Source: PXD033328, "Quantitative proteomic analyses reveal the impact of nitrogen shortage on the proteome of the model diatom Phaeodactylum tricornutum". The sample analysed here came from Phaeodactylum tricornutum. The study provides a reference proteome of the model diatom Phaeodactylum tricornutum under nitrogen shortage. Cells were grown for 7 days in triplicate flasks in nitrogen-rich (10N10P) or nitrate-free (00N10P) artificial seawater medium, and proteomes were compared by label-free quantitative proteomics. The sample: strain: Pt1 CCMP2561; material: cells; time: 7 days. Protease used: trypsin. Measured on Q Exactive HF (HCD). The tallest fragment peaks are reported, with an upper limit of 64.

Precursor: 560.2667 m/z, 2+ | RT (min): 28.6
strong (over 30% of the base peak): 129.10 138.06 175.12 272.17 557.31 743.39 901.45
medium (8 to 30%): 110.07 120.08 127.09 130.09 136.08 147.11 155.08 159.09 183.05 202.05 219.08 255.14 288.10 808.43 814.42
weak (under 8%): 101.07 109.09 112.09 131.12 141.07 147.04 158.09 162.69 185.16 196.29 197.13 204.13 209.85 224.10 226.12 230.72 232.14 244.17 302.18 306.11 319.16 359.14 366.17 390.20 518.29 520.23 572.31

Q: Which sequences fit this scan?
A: AM(ox)SAWGVEPR
Confidence: high, 99%
Other contenders: none found

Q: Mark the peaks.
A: 272.17 -> y2, 901.45 -> y8, 175.12 -> y1, 557.31 -> y5, 743.39 -> y6, 255.14 -> y2-NH3, 219.08 -> b2, 288.10 -> b3-H2O, 159.09 -> imm(W), 155.08 -> b2-CH4SO, 814.42 -> y7, 306.11 -> b3, 112.09 -> imm(R-NH3), 359.14 -> b4-H2O, 158.09 -> y1-NH3

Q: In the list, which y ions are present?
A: y1, y2, y5, y6, y7 and y8.

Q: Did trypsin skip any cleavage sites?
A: Count: 0.

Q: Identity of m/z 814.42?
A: At m/z 814.42: y7, corresponding to the last 7 residues (AWGVEPR), charge 1+.

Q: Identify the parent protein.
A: asparagine synthase (glutamine-hydrolyzing) (PTTT1_LOCUS26510, A0A8J9X5K3), residues 176 to 185.